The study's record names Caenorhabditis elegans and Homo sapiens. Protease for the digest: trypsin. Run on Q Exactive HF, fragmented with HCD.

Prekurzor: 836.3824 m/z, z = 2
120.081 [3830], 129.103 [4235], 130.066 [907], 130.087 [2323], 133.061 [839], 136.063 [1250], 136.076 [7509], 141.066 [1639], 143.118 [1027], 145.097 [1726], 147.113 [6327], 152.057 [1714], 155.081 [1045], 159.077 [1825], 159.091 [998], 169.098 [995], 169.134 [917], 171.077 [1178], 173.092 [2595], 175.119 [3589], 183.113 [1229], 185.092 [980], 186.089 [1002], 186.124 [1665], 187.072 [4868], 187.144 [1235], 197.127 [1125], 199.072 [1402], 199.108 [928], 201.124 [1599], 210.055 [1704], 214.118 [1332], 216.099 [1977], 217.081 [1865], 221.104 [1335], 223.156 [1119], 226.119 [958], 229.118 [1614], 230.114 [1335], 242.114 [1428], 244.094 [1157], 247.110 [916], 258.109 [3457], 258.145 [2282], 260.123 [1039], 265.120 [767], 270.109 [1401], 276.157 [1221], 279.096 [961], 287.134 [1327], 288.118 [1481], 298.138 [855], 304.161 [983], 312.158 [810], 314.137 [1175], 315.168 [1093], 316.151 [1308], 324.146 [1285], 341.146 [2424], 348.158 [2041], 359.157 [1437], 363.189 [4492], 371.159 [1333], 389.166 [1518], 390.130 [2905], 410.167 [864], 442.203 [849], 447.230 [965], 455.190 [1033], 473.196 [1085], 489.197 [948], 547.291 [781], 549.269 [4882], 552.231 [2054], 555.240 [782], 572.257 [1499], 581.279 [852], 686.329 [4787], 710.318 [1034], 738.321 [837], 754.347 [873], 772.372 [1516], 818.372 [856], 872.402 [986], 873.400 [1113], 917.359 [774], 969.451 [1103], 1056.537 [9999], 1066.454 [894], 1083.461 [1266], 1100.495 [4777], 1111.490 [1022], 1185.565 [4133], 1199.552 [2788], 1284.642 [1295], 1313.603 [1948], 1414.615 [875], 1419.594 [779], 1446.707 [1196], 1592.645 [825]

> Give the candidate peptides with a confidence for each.
ADATNVNNWHWSEK
How sure: confident
Also possible: -

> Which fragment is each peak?
147.113: y1 +K, 276.157: y2 +E, 363.189: y3 +S, 549.269: y4 +W, 686.329: y5 +H, 872.402: y6 +W, 1100.495: y8 +NN, 1199.552: y9 +V, 1313.603: y10 +N, 187.072: b2 +AD, 258.109: b3 +A, 359.157: b4 +T, 473.196: b5 +N, 129.103: y1-H2O, 130.087: y1-NH3, 258.145: y2-H2O, 1083.461: y8-NH3, 341.146: b4-H2O, 455.190: b5-H2O, 555.240: b6-NH3, 159.077: a2, 230.114: a3, 270.109: internal DAT-H2O, 287.134: internal ATN, 288.118: internal DAT, 315.168: internal TNV, 442.203: internal NVNN, 552.231: internal NNWH, 159.091: immonium W
Another precursor seems to contribute: TASEVEPEGELQVER [z=2] - 173.092: b2, 175.119: y1, 260.123: b3, 304.161: y2, 389.166: b4, 1056.537: y9, 1284.642: y11